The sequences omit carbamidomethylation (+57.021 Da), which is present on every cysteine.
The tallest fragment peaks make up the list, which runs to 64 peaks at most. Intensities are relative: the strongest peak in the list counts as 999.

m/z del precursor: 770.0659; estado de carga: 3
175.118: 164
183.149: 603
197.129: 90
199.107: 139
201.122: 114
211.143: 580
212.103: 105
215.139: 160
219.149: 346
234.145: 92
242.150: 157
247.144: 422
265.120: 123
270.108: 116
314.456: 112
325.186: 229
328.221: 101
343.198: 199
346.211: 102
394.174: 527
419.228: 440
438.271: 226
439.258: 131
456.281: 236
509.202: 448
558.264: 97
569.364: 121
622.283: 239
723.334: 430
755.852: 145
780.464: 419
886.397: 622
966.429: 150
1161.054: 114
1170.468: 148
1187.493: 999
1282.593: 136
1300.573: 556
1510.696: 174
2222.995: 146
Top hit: IQTLIGATPLLN[+0.9840]GEYTIDCSK (prob. 0.90)
Chemical formula: C101H166N24O35S; Precursor mass error: +3.9 ppm; Share of listed intensity explained: 75%; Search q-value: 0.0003; From protein: Peptidase A1 domain-containing protein (TRIADDRAFT_36909, B3RJC6); Observed mass: 2307.176 Da; Residues whose order the peaks leave open: I1-Q2, G6-T8, P9-L10, N12-E14, S20-K21
Labelled peaks: {"int PL-CO": 183.149, "int TL-H2O": 197.129, "int TP": 199.107, "int PL": 211.143, "int TL": 215.139, "y2": 234.145, "b2": 242.150, "int YT": 265.120, "b3-H2O": 325.186, "int TLI": 328.221, "b3": 343.198, "y3": 394.174, "b4-H2O": 438.271, "b4-NH3": 439.258, "b4": 456.281, "y4": 509.202, "b5": 569.364, "y5": 622.283, "y6": 723.334, "y13(2+)": 755.852, "b8-H2O": 780.464, "y7": 886.397, "y10-NH3": 1170.468, "y10": 1187.493, "y11": 1300.573, "y13": 1510.696}

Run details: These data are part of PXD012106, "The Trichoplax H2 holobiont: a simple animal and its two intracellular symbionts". Sample origin: Trichoplax sp. H2. Experimental condition: material: whole animals. Proteins were cut into peptides with trypsin. Tandem mass spectra were obtained on Q Exactive by means of HCD fragmentation.